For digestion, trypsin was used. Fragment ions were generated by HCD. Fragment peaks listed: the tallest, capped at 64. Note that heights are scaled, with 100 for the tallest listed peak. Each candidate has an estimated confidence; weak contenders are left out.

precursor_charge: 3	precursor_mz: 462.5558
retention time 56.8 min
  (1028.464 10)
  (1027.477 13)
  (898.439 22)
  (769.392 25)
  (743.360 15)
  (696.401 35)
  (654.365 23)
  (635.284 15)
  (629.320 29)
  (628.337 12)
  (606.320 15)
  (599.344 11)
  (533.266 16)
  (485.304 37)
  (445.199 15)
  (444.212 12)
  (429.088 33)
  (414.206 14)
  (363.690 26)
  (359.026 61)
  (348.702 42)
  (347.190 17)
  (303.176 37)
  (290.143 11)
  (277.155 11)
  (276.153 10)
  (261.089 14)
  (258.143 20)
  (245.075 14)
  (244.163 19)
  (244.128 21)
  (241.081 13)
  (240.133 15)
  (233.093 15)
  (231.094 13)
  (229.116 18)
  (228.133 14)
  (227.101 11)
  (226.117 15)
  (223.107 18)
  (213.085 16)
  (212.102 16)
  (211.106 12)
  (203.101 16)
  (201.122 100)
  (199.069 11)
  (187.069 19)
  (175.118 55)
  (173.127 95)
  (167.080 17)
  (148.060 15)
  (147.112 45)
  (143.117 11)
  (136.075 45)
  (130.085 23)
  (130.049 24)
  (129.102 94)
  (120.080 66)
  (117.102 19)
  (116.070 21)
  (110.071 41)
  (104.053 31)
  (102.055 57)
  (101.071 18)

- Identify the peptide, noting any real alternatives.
  VQMEEDGFFKR
ID confidence: 99%

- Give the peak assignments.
  101.07	imm(Q)
102.06	imm(E)
104.05	imm(M)
120.08	imm(F)
175.12	y1+
211.11	b2-NH3+
228.13	b2+
635.28	y10-NH3++
654.37	y5+
769.39	y6+
898.44	y7+
1027.48	y8+

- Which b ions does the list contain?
  b2.